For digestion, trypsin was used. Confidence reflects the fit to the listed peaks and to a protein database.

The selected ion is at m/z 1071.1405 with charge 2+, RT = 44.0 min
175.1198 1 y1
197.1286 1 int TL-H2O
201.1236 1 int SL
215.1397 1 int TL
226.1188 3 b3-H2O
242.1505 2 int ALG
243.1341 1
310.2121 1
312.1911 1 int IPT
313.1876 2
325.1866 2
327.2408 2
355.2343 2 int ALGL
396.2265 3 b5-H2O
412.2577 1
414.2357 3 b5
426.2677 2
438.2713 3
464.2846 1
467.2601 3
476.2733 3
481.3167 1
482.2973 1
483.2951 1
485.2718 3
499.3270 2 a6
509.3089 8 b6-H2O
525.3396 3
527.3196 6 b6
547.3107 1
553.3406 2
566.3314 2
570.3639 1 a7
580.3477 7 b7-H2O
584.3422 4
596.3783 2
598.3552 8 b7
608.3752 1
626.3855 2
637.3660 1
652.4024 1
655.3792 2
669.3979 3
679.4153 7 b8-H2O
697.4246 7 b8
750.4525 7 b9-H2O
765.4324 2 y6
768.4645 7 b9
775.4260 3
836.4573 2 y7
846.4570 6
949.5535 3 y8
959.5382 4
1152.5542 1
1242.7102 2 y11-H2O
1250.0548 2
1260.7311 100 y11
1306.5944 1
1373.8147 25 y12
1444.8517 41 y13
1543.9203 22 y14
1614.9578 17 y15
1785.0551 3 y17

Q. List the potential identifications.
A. ATALGLAVAIPTLIAYNSLLR [0.99]